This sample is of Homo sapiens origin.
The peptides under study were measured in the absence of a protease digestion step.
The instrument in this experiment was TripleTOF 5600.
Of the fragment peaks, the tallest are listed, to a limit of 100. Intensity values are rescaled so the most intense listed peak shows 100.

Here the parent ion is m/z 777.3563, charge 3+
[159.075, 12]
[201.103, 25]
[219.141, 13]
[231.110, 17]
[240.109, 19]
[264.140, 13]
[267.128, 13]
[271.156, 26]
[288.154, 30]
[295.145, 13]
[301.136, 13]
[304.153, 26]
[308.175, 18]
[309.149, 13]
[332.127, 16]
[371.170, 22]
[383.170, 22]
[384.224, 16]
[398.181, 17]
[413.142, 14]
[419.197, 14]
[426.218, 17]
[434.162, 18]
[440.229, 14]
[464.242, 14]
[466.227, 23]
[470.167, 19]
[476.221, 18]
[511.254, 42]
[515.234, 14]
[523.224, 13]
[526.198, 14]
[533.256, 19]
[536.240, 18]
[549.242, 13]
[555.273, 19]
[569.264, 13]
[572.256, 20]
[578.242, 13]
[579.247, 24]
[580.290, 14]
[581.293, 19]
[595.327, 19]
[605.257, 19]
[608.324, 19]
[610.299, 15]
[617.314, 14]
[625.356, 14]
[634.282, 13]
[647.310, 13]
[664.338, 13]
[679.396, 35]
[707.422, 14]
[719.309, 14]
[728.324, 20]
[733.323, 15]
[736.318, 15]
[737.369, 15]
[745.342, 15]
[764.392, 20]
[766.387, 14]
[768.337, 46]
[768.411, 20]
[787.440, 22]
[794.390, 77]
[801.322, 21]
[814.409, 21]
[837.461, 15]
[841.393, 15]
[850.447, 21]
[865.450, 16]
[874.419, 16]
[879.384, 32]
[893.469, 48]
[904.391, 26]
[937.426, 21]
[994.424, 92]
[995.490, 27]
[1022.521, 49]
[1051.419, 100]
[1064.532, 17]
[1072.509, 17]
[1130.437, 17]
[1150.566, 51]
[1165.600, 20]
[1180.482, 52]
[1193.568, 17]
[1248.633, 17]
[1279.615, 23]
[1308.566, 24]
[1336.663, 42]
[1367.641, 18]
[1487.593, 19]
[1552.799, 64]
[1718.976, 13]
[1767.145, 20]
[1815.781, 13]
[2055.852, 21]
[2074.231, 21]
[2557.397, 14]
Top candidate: GEPRAPWVEQEGPEYWDRE (firm, 99%)
Calculated monoisotopic mass: 2329.0400 Da
Precursor mass error: +3.0 ppm
Explained intensity: 37%
Bond coverage: 14 of 18
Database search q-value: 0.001
Protein: HLA class I histocompatibility antigen, C alpha chain (HLA-C, P10321)
Precursor neutral mass: 2329.047 Da
Stretches of unproven order: G1-E2, P3-R4, P13-E14, R18-E19
Peak labels:
ion	m/z
a2	159.075
y2	304.153
y3	419.197
b4	440.229
b5	511.254
y4	605.257
b6	608.324
y11^2	719.309
y5	768.337
b7	794.390
y6-H2O	879.384
b8	893.469
y15-NH3^2	937.426
y7	994.424
b9	1022.521
y8	1051.419
y17^2	1072.509
b10	1150.566
y9	1180.482
b11	1279.615
y10	1308.566
b12	1336.663